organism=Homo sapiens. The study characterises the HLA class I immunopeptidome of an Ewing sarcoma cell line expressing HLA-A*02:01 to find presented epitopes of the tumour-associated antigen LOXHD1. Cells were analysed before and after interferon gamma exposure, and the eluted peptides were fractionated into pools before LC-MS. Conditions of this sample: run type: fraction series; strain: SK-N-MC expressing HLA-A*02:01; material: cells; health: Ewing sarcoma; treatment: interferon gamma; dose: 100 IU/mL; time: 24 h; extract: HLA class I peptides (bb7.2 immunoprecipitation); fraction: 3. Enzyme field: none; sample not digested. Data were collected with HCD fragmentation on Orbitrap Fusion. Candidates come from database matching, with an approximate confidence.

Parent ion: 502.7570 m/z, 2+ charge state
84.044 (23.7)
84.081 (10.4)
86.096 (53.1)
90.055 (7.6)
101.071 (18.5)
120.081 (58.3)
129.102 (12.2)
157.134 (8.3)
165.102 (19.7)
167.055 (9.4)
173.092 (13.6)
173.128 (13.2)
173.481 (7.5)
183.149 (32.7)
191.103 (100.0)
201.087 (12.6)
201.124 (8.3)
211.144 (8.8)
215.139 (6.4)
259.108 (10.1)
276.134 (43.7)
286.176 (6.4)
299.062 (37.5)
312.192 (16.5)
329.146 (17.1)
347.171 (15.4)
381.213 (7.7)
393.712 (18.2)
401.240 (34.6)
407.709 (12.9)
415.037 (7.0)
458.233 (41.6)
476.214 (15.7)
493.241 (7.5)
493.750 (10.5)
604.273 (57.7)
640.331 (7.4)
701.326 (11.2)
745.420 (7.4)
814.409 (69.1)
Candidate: FQAEQPITA, probability 0.99
Mods: none
Formula: C45H69N11O15
Calculated mass: 1003.4975 Da
Error: +2.0 ppm
Bonds covered: 7 of 8
Organism: Homo sapiens
Precursor neutral mass: 1003.499 Da
Peak assignments:
- Imm-E-H2O, 84.044
- Imm-L/I, 86.096
- y1, 90.055
- Imm-Q, 101.071
- Imm-F, 120.081
- y2-H2O, 173.092
- internal PI-CO, 183.149
- y2, 191.103
- internal AE, 201.087
- internal PI, 211.144
- internal IT, 215.139
- b2-NH3, 259.108
- b2, 276.134
- y3-H2O, 286.176
- internal PIT, 312.192
- internal QAE, 329.146
- b3, 347.171
- y4, 401.240
- b4, 476.214
- precursor-H2O++, 493.750
- b5, 604.273
- y6-H2O, 640.331
- b6, 701.326
- b7, 814.409